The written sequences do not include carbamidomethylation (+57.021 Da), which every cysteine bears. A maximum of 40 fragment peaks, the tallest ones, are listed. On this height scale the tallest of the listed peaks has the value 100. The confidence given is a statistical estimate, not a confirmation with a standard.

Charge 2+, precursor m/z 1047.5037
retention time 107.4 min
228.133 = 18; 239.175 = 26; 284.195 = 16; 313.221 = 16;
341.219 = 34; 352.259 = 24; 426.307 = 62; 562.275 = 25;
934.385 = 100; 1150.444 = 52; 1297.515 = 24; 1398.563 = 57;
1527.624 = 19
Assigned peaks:
* 228.13 = GLG internal
* 284.20 = b3+
* 313.22 = a4+
* 341.22 = b4+
* 562.28 = y5+
* 934.39 = y8+
* 1150.44 = y10+
* 1297.52 = y11+
* 1398.56 = y12+
* 1527.62 = y13+
Candidate sequences:
  LGLGLLETFSEPCDVCAGR [0.90]
Mods: only the fixed ones
Share of listed intensity explained: 76%
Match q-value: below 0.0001
Precursor neutral mass: 2092.993 Da
Residues the ladder does not order: L1-L3, S10-E11, P12-D14, V15-R19

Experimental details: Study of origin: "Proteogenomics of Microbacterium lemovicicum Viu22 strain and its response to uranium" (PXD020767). The sample was prepared from Microbacterium sp. LEw-1055. Shotgun proteomics of the bacterium Microbacterium lemovicicum Viu22 exposed to 10 µM uranyl nitrate versus an untreated control, sampled at 30 min, 4 h and 24 h. Proteins were identified against a database derived from the strain's complete genome. Proteins separated by SDS-PAGE, bands sliced and digested with trypsin; peptides analysed by nanoLC-MS/MS on a Q Exactive HF with a 180-min gradient. Digested with trypsin. Measurements were performed with Q Exactive HF as the instrument.